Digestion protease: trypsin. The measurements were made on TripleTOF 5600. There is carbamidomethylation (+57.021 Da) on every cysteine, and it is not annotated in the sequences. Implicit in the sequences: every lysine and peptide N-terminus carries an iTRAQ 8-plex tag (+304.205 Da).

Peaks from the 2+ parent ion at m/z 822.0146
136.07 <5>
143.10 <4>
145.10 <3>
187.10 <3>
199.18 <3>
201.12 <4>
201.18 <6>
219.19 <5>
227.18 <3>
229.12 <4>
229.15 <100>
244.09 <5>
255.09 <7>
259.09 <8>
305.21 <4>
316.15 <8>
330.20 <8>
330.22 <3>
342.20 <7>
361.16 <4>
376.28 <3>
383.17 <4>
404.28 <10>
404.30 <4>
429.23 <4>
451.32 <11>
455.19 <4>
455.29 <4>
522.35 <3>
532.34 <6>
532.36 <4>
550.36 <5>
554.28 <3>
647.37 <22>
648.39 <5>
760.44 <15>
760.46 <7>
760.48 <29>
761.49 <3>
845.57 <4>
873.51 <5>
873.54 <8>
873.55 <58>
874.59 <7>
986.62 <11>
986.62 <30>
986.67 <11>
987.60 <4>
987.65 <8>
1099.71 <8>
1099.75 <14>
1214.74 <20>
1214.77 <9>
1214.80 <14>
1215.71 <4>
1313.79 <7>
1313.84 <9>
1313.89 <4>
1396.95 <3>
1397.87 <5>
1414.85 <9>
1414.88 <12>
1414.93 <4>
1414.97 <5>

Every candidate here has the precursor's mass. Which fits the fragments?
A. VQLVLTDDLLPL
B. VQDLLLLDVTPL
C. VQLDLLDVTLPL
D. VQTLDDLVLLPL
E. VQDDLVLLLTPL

B; VQDLLLLDVTPL. The counts of b and y ions that match are 4 for A, 12 for B, 7 for C, 4 for D and 7 for E.

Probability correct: 0.99
Peaks accounted for: 229.15 -> y2, 330.20 -> y3, 404.28 -> b1, 532.34 -> b2, 647.37 -> b3, 760.46 -> b4, 873.54 -> b5, 986.62 -> b6, 1099.71 -> b7, 1214.74 -> b8, 1313.79 -> b9, 1414.85 -> b10, 316.15 -> DVT internal, 342.20 -> DLL internal, 429.23 -> LDVT internal